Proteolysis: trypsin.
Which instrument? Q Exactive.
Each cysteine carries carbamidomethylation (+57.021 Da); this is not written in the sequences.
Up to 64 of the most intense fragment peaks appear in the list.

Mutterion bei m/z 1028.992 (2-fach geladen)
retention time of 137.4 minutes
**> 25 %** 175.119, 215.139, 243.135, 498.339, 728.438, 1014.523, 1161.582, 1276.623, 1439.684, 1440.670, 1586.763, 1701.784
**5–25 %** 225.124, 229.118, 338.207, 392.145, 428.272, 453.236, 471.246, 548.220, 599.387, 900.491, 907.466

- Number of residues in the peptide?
  A total of 17 residues.

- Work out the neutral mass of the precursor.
  The value is 2055.969 Da, the product of (m/z − 1.00728) and 2.

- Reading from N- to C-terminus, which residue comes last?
  Residue: arginine (R).

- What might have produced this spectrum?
  ELLDFYDFNGDETPIIR (almost certain, 99%)

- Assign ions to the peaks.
  y1 (175.119), a2 (215.139), b2-18 (225.124), LD internal (229.118), b2 (243.135), b3-18 (338.207), b4-18 (453.236), b4 (471.246), y4 (498.339), y5 (599.387), y6 (728.438), y8 (900.491), y9 (1014.523), y10 (1161.582), y11 (1276.623), y12 (1439.684), y13 (1586.763), y14 (1701.784)

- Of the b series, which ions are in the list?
  b2 and b4.

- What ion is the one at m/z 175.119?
  m/z 175.119 is labelled y1, which refers to the last residue (R), charge 1+.